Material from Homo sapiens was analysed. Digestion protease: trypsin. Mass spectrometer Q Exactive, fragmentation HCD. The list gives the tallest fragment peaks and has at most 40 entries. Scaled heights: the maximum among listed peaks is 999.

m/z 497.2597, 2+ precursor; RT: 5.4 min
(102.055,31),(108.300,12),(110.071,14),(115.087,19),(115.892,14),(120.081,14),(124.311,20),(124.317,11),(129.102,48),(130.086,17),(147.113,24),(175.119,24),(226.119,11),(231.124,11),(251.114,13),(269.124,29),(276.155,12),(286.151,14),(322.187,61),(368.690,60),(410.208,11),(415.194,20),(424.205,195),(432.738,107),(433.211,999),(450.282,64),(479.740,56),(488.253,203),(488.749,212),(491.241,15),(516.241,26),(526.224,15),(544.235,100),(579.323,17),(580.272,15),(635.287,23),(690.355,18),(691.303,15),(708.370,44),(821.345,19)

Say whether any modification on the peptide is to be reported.
No modifications to list.

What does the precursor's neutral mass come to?
The calculation (m/z − 1.00728) × 2 returns 992.505 Da.

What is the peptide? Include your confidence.
1. EREEFRK	99%

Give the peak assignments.
  488.749 p-NH3^2
  488.253 p-H2O^2
  424.205 b6^2
  432.738 y6^2
  544.235 b4
  450.282 y3
  129.102 y1-H2O
  708.370 y5
  102.055 a1
  269.124 b2-NH3
  516.241 a4
  147.113 y1
  415.194 b3
  690.355 y5-H2O
  579.323 y4
  130.086 y1-NH3
  691.303 b5
  526.224 b4-H2O
  286.151 b2
  120.081 F immonium

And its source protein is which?
COX assembly mitochondrial protein homolog (CMC1, Q7Z7K0), residues 84 to 90.

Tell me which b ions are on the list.
b2, b3, b4, b5 and b6.

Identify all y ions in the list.
y1, y3, y4, y5 and y6.

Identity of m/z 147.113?
The m/z 147.113 peak is y1, meaning the last residue (K), charge 1+.